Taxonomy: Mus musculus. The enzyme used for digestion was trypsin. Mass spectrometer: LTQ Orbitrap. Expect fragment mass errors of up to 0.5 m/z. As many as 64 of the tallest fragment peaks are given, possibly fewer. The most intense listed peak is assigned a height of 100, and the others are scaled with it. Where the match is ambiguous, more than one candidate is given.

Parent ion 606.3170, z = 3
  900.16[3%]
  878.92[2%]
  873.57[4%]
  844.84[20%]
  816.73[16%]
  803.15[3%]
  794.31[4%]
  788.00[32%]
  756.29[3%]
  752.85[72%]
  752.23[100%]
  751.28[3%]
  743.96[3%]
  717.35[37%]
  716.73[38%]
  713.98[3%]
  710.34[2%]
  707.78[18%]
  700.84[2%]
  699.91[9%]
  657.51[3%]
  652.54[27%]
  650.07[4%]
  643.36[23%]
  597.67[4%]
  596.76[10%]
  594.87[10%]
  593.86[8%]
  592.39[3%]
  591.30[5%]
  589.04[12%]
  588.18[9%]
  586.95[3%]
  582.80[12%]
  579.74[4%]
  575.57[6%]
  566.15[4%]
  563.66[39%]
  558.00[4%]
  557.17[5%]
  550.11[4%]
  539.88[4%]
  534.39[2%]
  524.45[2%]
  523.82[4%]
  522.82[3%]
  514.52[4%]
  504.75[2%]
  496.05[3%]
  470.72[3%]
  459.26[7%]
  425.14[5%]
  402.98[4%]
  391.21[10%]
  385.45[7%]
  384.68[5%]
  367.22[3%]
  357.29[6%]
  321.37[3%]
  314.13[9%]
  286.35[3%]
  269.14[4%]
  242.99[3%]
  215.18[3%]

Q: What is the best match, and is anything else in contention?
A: AGGGAAEQEELHYIPIR[Label:13C(6)]
Probability: 0.99

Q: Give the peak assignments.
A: {"391.21": "y3", "523.82": "y8^2", "588.18": "y9^2", "652.54": "y10^2", "716.73": "y11^2", "752.23": "y12^2", "788.00": "y13^2", "816.73": "y14^2", "844.84": "y15^2", "563.66": "y15^3", "873.57": "y16^2", "582.80": "y16^3", "242.99": "b4", "314.13": "b5", "643.36": "y10-H2O^2", "707.78": "y11-H2O^2"}